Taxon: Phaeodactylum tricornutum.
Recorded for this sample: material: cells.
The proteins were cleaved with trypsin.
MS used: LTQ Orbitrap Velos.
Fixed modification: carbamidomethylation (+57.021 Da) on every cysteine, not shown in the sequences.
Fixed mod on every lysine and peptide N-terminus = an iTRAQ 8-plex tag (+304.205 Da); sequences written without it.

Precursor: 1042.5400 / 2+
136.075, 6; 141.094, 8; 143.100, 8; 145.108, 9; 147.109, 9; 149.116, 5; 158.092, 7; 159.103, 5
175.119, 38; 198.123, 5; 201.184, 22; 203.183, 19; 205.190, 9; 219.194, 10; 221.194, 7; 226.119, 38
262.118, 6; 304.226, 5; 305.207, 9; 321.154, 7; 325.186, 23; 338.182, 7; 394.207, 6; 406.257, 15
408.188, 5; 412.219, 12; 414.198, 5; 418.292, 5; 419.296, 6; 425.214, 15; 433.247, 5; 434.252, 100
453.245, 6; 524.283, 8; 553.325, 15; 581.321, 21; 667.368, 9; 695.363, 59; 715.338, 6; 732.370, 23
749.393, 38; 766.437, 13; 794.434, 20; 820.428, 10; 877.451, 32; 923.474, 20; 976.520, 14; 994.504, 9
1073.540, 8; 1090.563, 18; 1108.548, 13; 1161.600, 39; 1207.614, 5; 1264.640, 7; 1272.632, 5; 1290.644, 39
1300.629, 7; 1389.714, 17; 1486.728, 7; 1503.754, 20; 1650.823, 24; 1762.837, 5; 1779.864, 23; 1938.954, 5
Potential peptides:
#1 EFNVEANVGAPQVSYR [0.99]
Modified residues: only the fixed ones; Molecular formula: C85[13C]7H142N25[15N]O29; Calculated monoisotopic mass: 2083.0641 Da; Mass error: +0.6 ppm; Cleavages seen: 14 of 15; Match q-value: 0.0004; Protein's organism: Phaeodactylum tricornutum
Ions assigned: 175.119 -> y1, 338.182 -> y2, 425.214 -> y3, 524.283 -> y4, 749.393 -> y6, 820.428 -> y7, 877.451 -> y8, 976.520 -> y9, 1090.563 -> y10, 1161.600 -> y11, 1290.644 -> y12, 1389.714 -> y13, 1503.754 -> y14, 1650.823 -> y15, 434.252 -> b1, 581.321 -> b2, 695.363 -> b3, 794.434 -> b4, 923.474 -> b5, 994.504 -> b6, 1108.548 -> b7, 1207.614 -> b8, 1264.640 -> b9, 158.092 -> y1-17, 321.154 -> y2-17, 408.188 -> y3-17, 732.370 -> y6-17, 1073.540 -> y10-17, 1272.632 -> y12-18, 1486.728 -> y14-17, 406.257 -> a1, 553.325 -> a2, 667.368 -> a3, 766.437 -> a4, 198.123 -> PQ-28 internal, 226.119 -> PQ internal, 262.118 -> FN internal, 325.186 -> PQV internal, 412.219 -> PQVS internal, 414.198 -> NVEA internal, 136.075 -> immonium Y